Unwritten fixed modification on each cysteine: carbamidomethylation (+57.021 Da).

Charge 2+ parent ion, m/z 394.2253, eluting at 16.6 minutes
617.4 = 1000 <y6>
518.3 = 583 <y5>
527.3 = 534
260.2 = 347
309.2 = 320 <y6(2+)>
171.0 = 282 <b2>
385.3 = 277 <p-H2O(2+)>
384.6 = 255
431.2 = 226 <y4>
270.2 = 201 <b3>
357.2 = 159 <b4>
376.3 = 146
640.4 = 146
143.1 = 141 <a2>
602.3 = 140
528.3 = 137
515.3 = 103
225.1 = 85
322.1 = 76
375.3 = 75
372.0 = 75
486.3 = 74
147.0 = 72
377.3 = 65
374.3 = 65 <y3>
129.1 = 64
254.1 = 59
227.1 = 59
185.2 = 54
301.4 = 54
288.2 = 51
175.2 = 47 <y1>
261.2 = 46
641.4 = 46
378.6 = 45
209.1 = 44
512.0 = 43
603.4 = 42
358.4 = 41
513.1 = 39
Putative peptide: AVVSGAQR
How sure: 99%
Alternatives: none in contention
Modifications: none; Monoisotopic mass: 786.4348 Da; Precursor error: +1.6 ppm; Intensity explained: 52%; Bond coverage: 5 of 7; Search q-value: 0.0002; Protein match: DNA-binding protein HupB (hupB, P9WMK7)

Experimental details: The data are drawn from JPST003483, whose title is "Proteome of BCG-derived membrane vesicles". The analysed material came from Mycobacterium tuberculosis variant bovis BCG. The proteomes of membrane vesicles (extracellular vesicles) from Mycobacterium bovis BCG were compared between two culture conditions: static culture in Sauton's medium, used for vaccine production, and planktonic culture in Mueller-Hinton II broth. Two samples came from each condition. Sample details: strain: BCG; material: membrane vesicles; extract: SDS-PAGE in-gel tryptic digest. The sample was digested using trypsin. Instrument for these spectra: LTQ Orbitrap Velos Pro. Low-resolution MS/MS; allow 0.5 m/z on fragment masses.